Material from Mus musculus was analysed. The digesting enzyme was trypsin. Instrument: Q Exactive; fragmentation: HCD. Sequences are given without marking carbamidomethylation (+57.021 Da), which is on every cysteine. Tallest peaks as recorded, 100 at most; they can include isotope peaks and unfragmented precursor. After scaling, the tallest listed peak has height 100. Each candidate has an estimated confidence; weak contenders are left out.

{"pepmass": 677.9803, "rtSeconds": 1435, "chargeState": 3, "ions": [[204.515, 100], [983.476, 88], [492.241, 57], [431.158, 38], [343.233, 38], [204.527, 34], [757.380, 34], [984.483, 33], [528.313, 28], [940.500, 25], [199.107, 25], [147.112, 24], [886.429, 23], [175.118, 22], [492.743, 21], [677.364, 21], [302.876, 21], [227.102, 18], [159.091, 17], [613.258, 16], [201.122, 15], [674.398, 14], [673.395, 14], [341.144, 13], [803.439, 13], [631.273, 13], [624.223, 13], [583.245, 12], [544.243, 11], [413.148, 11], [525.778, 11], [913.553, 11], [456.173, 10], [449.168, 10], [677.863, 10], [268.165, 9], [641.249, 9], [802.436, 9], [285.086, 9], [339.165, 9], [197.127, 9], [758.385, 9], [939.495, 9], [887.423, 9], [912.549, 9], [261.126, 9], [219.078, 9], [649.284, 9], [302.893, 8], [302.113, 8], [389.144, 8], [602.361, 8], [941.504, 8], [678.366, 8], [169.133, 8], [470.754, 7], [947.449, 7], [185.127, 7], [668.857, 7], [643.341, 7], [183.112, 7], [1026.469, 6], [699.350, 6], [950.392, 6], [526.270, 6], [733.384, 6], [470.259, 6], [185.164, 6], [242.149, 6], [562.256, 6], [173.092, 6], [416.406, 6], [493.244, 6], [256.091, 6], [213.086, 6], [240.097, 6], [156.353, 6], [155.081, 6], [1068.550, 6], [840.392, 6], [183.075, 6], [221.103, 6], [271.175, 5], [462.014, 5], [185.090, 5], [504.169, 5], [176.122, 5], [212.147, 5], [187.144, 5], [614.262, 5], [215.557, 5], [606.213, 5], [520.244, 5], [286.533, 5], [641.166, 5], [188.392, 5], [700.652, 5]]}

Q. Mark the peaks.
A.
| m/z | ion |
|---|---|
| 147.112 | y1 |
| 343.233 | y3 |
| 528.313 | y6 |
| 643.341 | y7 |
| 757.380 | y8 |
| 886.429 | y9 |
| 983.476 | y10 |
| 492.241 | y10++ |
| 449.168 | b4 |
| 562.256 | b5 |
| 649.284 | b6 |
| 950.392 | b8 |
| 213.086 | b2-H2O |
| 431.158 | b4-H2O |
| 544.243 | b5-H2O |
| 631.273 | b6-H2O |
| 268.165 | internal APV |
| 341.144 | internal PEN |
| 389.144 | internal SWD |
| 456.173 | internal PEND |
| 159.091 | imm W |
| 492.743 | y10++ iso1 |
| 493.244 | y10++ iso2 |
| 758.385 | y8 iso1 |
| 984.483 | y10 iso1 |

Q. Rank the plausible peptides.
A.
  ETAM(+15.99)LSWDVPENDGGAPVK | 0.99

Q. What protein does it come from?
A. Titin (Ttn, A2ASS6), residues 28081 to 28099.

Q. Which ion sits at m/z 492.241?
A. It is y10++ at m/z 492.241: the last 10 residues (PENDGGAPVK), charge 2+.